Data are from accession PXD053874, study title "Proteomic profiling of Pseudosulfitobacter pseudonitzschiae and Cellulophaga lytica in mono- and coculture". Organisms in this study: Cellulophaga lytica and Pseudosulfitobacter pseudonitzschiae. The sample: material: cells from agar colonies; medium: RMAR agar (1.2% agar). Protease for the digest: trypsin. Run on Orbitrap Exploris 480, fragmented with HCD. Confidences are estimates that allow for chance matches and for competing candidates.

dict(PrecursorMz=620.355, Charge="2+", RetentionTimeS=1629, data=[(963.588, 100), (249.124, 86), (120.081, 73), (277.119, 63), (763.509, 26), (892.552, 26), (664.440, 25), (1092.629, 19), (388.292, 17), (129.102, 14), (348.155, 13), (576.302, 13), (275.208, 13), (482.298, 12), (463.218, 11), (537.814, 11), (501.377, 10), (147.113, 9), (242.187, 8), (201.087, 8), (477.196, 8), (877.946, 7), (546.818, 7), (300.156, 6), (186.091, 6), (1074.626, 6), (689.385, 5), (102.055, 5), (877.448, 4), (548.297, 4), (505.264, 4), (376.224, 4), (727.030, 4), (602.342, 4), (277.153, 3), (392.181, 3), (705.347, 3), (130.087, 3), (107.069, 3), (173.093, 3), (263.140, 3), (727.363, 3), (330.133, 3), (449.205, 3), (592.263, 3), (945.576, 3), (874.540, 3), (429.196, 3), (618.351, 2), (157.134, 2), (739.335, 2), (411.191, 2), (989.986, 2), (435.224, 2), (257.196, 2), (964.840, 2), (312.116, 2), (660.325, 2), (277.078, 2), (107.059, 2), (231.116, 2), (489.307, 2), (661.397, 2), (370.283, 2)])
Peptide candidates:
1) FEAEVYILKK - 99%
Formula: C60H94N12O16
Explained intensity: 88%
Backbone bonds with an ion: 9 of 9
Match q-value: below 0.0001
Protein match: Elongation factor Tu (tuf, F0RA37)
Position in protein: 306-315
Organism: Cellulophaga lytica
Neutral mass: 1238.695 Da
Order not shown by the fragments: none
Fragment ions: 102.055 imm E | 120.081 imm F | 129.102 y1-H2O | 130.087 y1-NH3 | 147.113 y1 | 173.093 int(EA-CO) | 201.087 int(EA) | 242.187 int(LK) | 249.124 a2 | 257.196 y2-H2O | 263.140 int(VY) | 275.208 y2 | 277.119 b2 | 277.153 int(YI) | 300.156 int(AEV) | 330.133 int(EAE) | 348.155 b3 | 370.283 y3-H2O | 376.224 int(VYI) | 388.292 y3 | 392.181 int(EVY) | 429.196 int(EAEV) | 449.205 a4 | 463.218 int(AEVY) | 477.196 b4 | 482.298 y8++ | 489.307 int(VYIL) | 501.377 y4 | 505.264 int(EVYI) | 537.814 y9-H2O++ | 546.818 y9++ | 664.440 y5 | 739.335 b6 | 763.509 y6 | 874.540 y7-H2O | 892.552 y7 | 945.576 y8-H2O | 963.588 y8 | 1074.626 y9-H2O | 1092.629 y9